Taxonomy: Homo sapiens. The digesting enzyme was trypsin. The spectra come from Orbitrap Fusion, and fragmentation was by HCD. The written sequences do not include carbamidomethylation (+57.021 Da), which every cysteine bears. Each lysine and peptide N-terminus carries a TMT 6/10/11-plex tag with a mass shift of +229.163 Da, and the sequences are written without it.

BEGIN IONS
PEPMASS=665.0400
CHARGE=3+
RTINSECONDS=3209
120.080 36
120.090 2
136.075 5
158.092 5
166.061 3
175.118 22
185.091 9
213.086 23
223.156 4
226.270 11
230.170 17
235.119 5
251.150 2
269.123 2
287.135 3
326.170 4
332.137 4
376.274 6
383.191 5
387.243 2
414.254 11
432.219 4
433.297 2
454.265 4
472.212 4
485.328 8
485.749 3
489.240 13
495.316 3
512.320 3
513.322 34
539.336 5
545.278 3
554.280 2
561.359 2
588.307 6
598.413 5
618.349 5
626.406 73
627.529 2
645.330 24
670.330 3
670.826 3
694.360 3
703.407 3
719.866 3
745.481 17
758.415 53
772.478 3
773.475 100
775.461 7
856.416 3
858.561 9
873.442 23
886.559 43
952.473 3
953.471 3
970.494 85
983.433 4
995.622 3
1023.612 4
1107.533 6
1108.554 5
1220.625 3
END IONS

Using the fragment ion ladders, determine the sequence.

The precursor at m/z 665.0400, charge 3+, has a neutral mass of 1992.098 Da.

Reading from the C-terminal end, the y series starts at water plus a proton (19.018):
y1 175.118: +156.100 = R
y? 432.219: +257.101 = possibly A + W, or C(+57.02) + P, or E + Q (order not shown)
y? 489.240: +57.021 = G
y? 588.307: +99.067 = V
y? 645.330: +57.023 = G
y? 758.415: +113.085 = L/I
y? 873.442: +115.027 = D
y? 970.494: +97.052 = P
y? 1220.625: +250.131 = possibly H + L/I (order not shown)
Interval from the last y ion to the full peptide (MH+): 772.48 = possibly K(+229.16) + W, after taking off the terminal +229.16 (order not shown)

Starting from a proton (1.007), the b series reads from the N-terminus:
b2 414.254: +413.247 = possibly P + S, after taking off the terminal +229.16 (order not shown)
b3 513.322: +99.068 = V
b4 626.406: +113.084 = L/I
b5 773.475: +147.069 = F
b6 886.559: +113.084 = L/I
b7 1023.612: +137.053 = H

Result: <gap 413.247>VLFLHPDLGVG<gap 257.101>R, incomplete where a mass is shown. L is written for L/I.

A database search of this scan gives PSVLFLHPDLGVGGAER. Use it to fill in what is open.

413.247 Da is (tmt)-PS, whose residues add up to 413.248.
257.101 Da is GAE, whose residues add up to 257.101.
Total: 1992.100 Da calculated, 1992.098 Da from the precursor.

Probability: 0.99
Peak assignments: 120.08 is Imm-F, 158.09 is y1-NH3, 175.12 is y1, 185.09 is internal-PD-CO, 213.09 is internal-PD, 223.16 is internal-LH-CO, 230.17 is whole tag, 235.12 is internal-HP, 251.15 is internal-LH, 287.14 is y2-NH3, 326.17 is internal-PDL, 383.19 is internal-PDLG, 414.25 is b2, 432.22 is y4, 472.21 is y5-NH3, 485.33 is a3, 485.75 is y10^2, 489.24 is y5, 495.32 is b3-H2O, 513.32 is b3, 545.28 is y11-H2O^2, 554.28 is y11^2, 588.31 is y6, 598.41 is a4, 618.35 is b9^2, 626.41 is b4, 645.33 is y7, 703.41 is b11^2, 745.48 is a5, 758.42 is y8, 773.48 is b5, 856.42 is y9-NH3, 858.56 is a6, 873.44 is y9, 886.56 is b6, 953.47 is y10-NH3, 970.49 is y10, 995.62 is a7, 1023.61 is b7, 1220.63 is y12